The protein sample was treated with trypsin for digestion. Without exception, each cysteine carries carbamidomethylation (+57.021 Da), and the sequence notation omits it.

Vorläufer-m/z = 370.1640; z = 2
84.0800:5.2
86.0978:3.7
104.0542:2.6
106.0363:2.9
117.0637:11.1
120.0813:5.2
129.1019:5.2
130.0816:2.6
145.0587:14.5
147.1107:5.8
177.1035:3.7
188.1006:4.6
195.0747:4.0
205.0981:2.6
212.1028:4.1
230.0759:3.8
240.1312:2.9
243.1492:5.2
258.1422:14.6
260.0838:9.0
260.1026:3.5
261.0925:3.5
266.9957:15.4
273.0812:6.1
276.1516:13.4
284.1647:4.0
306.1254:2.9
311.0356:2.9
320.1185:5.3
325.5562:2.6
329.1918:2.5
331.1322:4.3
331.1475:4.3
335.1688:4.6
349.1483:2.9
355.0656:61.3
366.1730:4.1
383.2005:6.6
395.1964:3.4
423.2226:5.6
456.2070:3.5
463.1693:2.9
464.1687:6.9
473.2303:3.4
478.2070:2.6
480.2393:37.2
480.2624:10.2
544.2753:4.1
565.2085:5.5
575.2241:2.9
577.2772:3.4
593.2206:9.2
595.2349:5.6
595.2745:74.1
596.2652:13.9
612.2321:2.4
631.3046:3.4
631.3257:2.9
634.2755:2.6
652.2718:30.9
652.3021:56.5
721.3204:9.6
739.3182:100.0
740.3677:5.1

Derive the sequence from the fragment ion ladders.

The precursor is at m/z 370.1640, its charge is 2+, and its neutral mass is 738.313 Da.

y ladder, starting at 19.018 for water plus a proton, read from the C-terminus:
y1 147.1107: +128.0929 = K
y2 276.1516: +129.0409 = E
y3 423.2226: +147.0710 = F
y4 480.2393: +57.0167 = G
y5 595.2745: +115.0352 = D
y6 652.3021: +57.0276 = G
Gap from the last y ion to MH+: 87.02 = S

b series read N-terminus first; origin at a proton (1.007):
b2 145.0587: +144.0514 = maybe G + S; order not shown
b3 260.0838: +115.0251 = D
b5 464.1687: +204.0849 = maybe F + G; order not shown
b6 593.2206: +129.0519 = E
The gap from the last b ion to the whole peptide (MH+, less water) is 128.09, which corresponds to K

This spectrum was matched to SGDGFEK, which has a computed mass of 738.318 Da.

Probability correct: 0.99
Fragment matches: 739.32 [parent] | 595.27 [y5] | 652.30 [y6] | 480.24 [y4] | 258.14 [y2-H2O] | 145.06 [b2] | 276.15 [y2] | 117.06 [a2] | 593.22 [b6] | 260.08 [b3] | 464.17 [b5] | 147.11 [y1] | 423.22 [y3] | 320.12 [DGF internal] | 120.08 [imm. F] | 84.08 [imm. K-NH3] | 129.10 [y1-H2O] | 230.08 [GDG internal] | 634.28 [y6-H2O]